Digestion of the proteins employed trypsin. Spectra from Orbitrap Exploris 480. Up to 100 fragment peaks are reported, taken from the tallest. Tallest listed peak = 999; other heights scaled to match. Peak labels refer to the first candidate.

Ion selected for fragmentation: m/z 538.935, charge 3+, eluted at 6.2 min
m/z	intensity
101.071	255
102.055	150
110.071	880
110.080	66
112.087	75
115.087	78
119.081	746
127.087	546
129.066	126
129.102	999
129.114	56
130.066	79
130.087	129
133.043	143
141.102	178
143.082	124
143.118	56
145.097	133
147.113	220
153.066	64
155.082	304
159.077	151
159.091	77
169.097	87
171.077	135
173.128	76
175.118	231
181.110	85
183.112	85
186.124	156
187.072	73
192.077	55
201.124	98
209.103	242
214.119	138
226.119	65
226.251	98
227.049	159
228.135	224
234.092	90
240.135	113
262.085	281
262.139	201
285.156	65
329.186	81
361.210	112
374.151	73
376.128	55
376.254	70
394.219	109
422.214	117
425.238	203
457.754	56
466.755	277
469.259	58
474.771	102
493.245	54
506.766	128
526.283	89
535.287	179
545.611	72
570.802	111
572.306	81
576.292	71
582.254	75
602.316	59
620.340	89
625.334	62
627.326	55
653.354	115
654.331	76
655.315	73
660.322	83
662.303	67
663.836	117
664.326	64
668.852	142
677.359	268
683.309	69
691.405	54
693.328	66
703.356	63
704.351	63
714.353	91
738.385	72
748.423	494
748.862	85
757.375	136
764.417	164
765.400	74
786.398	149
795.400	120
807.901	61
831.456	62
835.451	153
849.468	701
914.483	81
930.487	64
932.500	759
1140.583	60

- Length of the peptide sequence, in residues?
  Residue count: 15.

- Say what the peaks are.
  imm. H (110.071), y1-18 (129.102), y1-17 (130.087), imm. C(cam) (133.043), y1 (147.113), y3^2 (181.110), a2 (234.092), b2 (262.085), y2 (262.139), internal NVA (285.156), y3 (361.210), internal C[+57.0215]NV (374.151), b3 (376.128), internal NVAH (422.214), y9-18^2 (457.754), y9^2 (466.755), y10-18^2 (526.283), y10^2 (535.287), y11^2 (570.802), internal PASSTK (572.306), y12^2 (620.340), y13-17^2 (668.852), y13^2 (677.359), y14-17^2 (748.862), y14^2 (757.375), y7 (764.417), p^2 (807.901), y8 (835.451), y9-18 (914.483), y9 (932.500)

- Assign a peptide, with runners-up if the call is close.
  TC[+57.0215]NVAHPASSTKVDK, probability 0.99

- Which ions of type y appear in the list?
  y1, y2, y3, y7, y8, y9, y10, y11, y12, y13 and y14.

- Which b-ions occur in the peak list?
  b2 and b3.

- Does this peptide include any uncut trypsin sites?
  The count is 1, after K12.